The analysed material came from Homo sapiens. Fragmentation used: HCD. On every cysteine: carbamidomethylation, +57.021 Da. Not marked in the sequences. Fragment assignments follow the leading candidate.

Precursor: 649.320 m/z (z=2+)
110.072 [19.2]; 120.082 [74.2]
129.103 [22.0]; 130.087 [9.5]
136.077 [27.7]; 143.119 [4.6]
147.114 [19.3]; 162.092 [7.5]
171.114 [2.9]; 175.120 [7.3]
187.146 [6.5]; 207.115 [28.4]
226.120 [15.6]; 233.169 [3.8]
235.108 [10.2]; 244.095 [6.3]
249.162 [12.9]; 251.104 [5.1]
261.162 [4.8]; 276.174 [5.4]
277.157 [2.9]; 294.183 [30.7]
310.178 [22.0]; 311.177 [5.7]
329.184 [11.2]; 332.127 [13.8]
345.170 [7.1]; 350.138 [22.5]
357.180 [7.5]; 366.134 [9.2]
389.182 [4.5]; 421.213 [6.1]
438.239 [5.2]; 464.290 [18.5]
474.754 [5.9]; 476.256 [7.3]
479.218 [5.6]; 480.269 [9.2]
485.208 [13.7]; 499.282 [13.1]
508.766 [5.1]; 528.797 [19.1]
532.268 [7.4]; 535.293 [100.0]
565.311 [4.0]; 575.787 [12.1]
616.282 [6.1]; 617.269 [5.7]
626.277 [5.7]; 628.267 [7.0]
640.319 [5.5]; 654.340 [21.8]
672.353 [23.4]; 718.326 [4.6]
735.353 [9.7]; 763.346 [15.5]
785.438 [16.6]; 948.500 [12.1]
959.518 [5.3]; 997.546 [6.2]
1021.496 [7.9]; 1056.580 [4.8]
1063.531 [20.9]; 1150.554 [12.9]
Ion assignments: y1 = 147.114 | y2 = 310.178 | y3 = 438.239 | y4 = 535.293 | y5 = 672.353 | y6 = 785.438 | y7 = 948.500 | y7++ = 474.754 | y8 = 1063.531 | y8++ = 532.268 | y9 = 1150.554 | y9++ = 575.787 | b2 = 235.108 | b3 = 350.138 | b6 = 763.346 | y1-H2O = 129.103 | y1-NH3 = 130.087 | y3-NH3 = 421.213 | b3-H2O = 332.127 | a2 = 207.115 | a6 = 735.353 | precursor-H2O++ = 640.319 | internal PQ = 226.120 | internal YL-CO = 249.162 | internal YL = 277.157 | internal SDY = 366.134 | internal PQY = 389.182 | internal SDYL = 479.218 | H immonium = 110.072 | F immonium = 120.082 | Y immonium = 136.077
Candidates:
1. FSDYLHPQYK (prob. 99%)
Modifications: none | Explained intensity: 67% | Source protein: Cell cycle progression protein 1 (CCPG1, Q9ULG6) | Protein positions: 566-575 | Protein's organism: Homo sapiens | Observed mass: 1296.625 Da | Residues the ladder does not order: none